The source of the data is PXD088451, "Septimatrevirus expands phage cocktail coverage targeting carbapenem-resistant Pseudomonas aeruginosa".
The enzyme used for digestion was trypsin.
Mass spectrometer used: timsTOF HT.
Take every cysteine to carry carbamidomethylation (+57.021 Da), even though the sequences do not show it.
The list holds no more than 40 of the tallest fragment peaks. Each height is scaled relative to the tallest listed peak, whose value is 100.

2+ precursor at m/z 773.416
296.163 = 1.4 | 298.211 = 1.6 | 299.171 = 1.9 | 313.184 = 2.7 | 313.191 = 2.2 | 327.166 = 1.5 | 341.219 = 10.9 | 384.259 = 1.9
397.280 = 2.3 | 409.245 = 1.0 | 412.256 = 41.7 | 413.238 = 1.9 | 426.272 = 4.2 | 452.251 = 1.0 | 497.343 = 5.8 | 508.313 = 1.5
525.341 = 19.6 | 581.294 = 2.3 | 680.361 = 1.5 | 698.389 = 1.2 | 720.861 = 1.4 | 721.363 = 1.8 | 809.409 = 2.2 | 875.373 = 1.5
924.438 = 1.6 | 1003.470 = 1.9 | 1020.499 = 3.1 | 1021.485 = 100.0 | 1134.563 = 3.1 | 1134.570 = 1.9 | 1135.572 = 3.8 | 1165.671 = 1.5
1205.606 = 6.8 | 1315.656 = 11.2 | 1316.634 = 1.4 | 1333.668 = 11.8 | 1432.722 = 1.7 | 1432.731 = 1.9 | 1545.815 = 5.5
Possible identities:
1. IVQAIPN[Deamidated]EVESFAK 99%
Modifications: deamidation on N7 | Formula: C70H112N16O23 | Calculated monoisotopic mass: 1544.8086 Da | Share of listed intensity explained: 86% | Backbone bonds with an ion: 10 of 13 | From protein: Internal (Core) protein (A0A6M4B765) | Position in protein: 285-298 | Neutral mass: 1544.817 Da
Fragment matches: 299.171 [int. VQA] | 341.219 [b3] | 384.259 [a4] | 412.256 [b4] | 452.251 [y4] | 497.343 [a5] | 508.313 [b5-NH3] | 525.341 [b5] | 581.294 [y5] | 680.361 [y6] | 809.409 [y7] | 924.438 [y8] | 1003.470 [y9-H2O] | 1021.485 [y9] | 1134.570 [y10] | 1205.606 [y11] | 1315.656 [y12-H2O] | 1316.634 [y12-NH3] | 1333.668 [y12] | 1432.731 [y13] | 1545.815 [p]